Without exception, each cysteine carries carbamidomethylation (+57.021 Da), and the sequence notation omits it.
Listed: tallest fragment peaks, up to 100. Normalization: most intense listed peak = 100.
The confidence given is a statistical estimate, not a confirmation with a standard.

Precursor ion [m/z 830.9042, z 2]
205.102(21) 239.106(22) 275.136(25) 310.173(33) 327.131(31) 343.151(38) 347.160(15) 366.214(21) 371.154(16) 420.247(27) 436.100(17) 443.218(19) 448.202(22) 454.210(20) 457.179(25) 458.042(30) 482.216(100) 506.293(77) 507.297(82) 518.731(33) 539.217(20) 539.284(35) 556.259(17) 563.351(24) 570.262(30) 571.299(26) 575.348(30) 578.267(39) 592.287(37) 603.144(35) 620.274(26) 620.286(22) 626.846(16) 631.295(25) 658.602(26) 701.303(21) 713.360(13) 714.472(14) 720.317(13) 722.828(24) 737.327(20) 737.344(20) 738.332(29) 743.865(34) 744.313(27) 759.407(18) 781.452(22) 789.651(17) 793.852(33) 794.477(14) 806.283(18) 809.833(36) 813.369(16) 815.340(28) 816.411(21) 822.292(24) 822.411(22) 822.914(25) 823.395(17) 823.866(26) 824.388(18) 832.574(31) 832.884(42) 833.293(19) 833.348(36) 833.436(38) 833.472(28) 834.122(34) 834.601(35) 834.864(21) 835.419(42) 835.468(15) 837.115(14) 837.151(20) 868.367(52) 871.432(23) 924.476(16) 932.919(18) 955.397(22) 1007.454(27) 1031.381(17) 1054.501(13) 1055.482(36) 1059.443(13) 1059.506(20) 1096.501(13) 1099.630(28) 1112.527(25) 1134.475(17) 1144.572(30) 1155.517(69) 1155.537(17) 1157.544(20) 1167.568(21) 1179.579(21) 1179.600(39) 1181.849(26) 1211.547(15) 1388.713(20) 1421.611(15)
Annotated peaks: y2 = 310.17; b4 = 482.22; y4 = 506.29; b10-H2O++ = 518.73; b11++ = 578.27; b7 = 737.34; precursor-NH3++ = 822.41; precursor-NH3++ isotope = 822.91; b8 = 868.37; y8 = 924.48; b9 = 955.40; b10 = 1054.50; b11 = 1155.54; y11 = 1179.60
Top hit: ICAHPASMSVTPVYK - 98%
Modifications: only the fixed ones | Formula: C73H117N19O21S2 | Calculated monoisotopic mass: 1659.8113 Da | Mass error: -10.5 ppm | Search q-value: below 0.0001

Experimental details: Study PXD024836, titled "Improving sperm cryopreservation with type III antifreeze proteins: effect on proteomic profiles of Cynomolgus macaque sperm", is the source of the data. Sample details: organism: Macaca fascicularis; material: sperm. Proteolytic enzyme: trypsin. Data were collected on timsTOF Pro.